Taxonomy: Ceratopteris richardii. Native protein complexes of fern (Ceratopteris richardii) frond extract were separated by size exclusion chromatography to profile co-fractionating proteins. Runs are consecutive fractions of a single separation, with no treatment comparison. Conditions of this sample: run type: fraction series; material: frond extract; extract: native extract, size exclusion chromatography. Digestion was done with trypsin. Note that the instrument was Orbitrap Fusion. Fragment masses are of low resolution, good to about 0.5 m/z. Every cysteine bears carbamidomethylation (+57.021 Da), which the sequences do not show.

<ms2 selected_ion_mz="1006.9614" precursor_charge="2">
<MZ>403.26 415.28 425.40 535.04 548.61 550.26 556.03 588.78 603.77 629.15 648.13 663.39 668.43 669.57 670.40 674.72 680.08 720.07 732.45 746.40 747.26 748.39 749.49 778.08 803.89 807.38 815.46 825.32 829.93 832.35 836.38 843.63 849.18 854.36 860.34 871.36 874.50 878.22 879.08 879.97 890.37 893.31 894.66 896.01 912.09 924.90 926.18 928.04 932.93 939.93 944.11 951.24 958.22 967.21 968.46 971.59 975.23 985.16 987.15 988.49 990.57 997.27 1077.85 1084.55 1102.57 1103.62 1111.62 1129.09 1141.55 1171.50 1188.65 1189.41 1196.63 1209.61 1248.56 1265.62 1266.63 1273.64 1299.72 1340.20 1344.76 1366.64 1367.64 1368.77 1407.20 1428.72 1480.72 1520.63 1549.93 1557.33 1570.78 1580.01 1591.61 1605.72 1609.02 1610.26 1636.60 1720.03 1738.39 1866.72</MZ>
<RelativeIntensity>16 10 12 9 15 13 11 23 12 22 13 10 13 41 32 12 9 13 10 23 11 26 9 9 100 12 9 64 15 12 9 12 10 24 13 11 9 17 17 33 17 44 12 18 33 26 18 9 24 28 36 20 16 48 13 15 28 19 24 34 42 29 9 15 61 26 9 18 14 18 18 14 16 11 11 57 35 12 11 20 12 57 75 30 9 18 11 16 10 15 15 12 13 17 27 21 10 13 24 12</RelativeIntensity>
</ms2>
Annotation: 825.32 = y7, 988.49 = y8 +Y, 1102.57 = y9 +N, 1265.62 = y10 +Y, 1366.64 = y11 +T, 928.04 = y15(2+), 748.39 = b7, 1188.65 = b10 +YNY, 1344.76 = b12 +GV, 550.26 = y4-H2O, 1084.55 = y9-H2O, 1248.56 = y10-NH3, 1171.50 = b10-NH3, 1428.72 = b13-NH3, 749.49 = b7 13C, 1103.62 = y9 13C, 1266.63 = y10 13C
Putative IDs:
- SAVM(+15.99)ELTYNYGVTEYEK, very strong, 99%
Modified residues: oxidation on M4; Monoisotopic mass: 2011.9085 Da; Error: -0.1 ppm; Matched intensity: 23%; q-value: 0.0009; Source protein: Lactoylglutathione lyase (KP509_04G088800, A0A8T2V280); Protein positions: 286-302